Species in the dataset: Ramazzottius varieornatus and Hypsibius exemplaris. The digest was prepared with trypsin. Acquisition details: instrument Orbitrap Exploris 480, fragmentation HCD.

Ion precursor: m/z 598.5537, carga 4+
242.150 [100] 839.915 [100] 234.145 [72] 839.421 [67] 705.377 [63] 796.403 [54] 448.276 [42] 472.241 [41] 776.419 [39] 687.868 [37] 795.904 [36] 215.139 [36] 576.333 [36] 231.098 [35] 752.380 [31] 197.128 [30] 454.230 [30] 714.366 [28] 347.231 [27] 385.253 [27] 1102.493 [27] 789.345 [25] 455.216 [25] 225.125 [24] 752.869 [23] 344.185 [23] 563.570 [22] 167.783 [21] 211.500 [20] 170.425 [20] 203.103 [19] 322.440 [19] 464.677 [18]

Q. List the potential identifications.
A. LQTELESSEERAEIAEQTLSK 0.99

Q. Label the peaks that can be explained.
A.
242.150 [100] [b2] 839.915 [100] [y15²⁺ iso1] 234.145 [72] [y2] 839.421 [67] [y15²⁺] 705.377 [63] [y6] 796.403 [54] [y14²⁺ iso1] 448.276 [42] [y4] 472.241 [41] [b4] 776.419 [39] [y7] 687.868 [37] [y12²⁺] 795.904 [36] [y14²⁺] 215.139 [36] [int TL] 576.333 [36] [y5] 231.098 [35] [int TE] 752.380 [31] [y13²⁺] 197.128 [30] [int TL-H2O] 454.230 [30] [b4-H2O] 714.366 [28] [b6] 347.231 [27] [y3] 385.253 [27] [?] 1102.493 [27] [?] 789.345 [25] [?] 455.216 [25] [b4-NH3] 225.125 [24] [b2-NH3] 752.869 [23] [?] 344.185 [23] [y6-H2O²⁺] 563.570 [22] [?] 167.783 [21] [?] 211.500 [20] [?] 170.425 [20] [?] 203.103 [19] [int TE-CO] 322.440 [19] [?] 464.677 [18] [?]

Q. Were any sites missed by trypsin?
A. 1 skipped, after R11.

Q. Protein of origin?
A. Myosin heavy chain (RvY_17692, A0A1D1W301, Ramazzottius varieornatus), residues 1906 to 1926.

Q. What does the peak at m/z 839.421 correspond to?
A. The peak at m/z 839.421 belongs to y15²⁺, i.e. the last 15 residues (SSEERAEIAEQTLSK), charge 2+.